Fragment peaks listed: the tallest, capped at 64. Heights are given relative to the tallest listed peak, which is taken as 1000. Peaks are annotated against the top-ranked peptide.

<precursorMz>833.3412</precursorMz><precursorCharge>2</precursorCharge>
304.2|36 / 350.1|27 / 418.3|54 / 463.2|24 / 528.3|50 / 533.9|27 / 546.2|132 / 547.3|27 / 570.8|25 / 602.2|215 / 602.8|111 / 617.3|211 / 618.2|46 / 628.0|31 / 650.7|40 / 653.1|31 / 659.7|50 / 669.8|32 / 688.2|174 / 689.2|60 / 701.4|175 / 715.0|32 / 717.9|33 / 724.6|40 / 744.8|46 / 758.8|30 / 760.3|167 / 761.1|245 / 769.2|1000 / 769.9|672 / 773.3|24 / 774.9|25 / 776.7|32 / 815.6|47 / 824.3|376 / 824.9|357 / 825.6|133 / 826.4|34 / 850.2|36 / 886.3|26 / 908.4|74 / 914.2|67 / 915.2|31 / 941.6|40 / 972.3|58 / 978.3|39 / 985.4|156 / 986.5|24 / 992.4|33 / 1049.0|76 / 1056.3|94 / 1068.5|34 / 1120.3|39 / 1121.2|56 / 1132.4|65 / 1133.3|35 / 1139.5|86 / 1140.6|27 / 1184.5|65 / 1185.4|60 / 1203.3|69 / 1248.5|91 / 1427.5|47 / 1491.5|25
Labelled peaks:
mz,ion
304.2,y2
418.3,y3
463.2,b4
528.3,y4-H2O
533.9,b5
546.2,y4
547.3,y4 13C
602.2,y10 2+
617.3,y5
618.2,y5 13C
659.7,y11 2+
688.2,y6
689.2,y6 13C
776.7,y13 2+
824.3,prec-H2O 2+
825.6,y7
826.4,y7 13C
972.3,y8
978.3,b8
1120.3,b10
1132.4,y9
1133.3,y9 13C
1203.3,y10
1248.5,b11
1491.5,b13
Assignment: LSM(ox)DAC(cam)M(ox)HAAQNER (99%)
Mods: oxidation on M3, carbamidomethylation on C6 and oxidation on M7 | Molecular formula: C63H104N22O25S3 | Calculated mass: 1664.6705 Da | Mass error: -1.6 ppm | Bond coverage: 12 of 13 | Measured neutral mass: 1664.668 Da | Order not fixed by the main ion series: S2-M3

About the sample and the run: This one is from Arabidopsis thaliana. Proteolysis: trypsin. Instrument: LTQ Orbitrap (fragmentation by CID). MS2 resolution: low (0.5 m/z tolerance).